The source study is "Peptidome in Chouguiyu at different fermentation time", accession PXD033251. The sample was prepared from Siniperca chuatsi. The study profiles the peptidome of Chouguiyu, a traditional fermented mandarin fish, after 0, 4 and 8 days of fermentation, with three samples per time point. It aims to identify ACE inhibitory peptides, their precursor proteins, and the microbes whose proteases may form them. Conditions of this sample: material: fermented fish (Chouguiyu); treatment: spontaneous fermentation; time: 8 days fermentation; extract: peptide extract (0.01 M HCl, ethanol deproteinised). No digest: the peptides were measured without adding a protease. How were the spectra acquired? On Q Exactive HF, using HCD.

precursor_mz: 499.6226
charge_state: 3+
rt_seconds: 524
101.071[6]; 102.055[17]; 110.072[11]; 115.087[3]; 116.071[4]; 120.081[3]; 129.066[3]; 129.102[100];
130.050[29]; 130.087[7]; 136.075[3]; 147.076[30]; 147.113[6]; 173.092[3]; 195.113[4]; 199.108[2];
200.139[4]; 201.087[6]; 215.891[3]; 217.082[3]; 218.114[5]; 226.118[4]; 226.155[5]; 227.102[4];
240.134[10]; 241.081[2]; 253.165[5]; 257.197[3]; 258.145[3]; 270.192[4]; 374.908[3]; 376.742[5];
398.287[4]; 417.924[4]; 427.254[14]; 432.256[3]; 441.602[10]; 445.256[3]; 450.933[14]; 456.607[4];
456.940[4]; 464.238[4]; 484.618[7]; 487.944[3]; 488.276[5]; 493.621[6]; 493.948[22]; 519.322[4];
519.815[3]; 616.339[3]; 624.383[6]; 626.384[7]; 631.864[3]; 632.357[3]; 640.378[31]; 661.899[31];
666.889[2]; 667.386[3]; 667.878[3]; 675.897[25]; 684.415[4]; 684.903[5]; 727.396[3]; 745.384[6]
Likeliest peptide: LRKPEKERIEAQ
Conf.: confident
Competing matches: nothing close
Modified residues: none
Cleavages seen: 7 of 11
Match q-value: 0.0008
Fragment annotation:
imm(Q) 101.071
imm(E) 102.055
y_1-H2O 129.066
y_1-NH3 130.050
y_1 147.076
y_2-NH3 201.087
y_2 218.114
b_2-NH3 253.165
b_2 270.192
b_6++ 376.742
b_3 398.287
b_7-H2O++ 432.256
precursor-H2O+++ 493.621
precursor-NH3+++ 493.948
y_5 616.339
b_5 624.383
b_10-NH3++ 631.864
b_10++ 640.378
b_11-H2O++ 666.889
b_11-NH3++ 667.386
b_11++ 675.897
y_6 745.384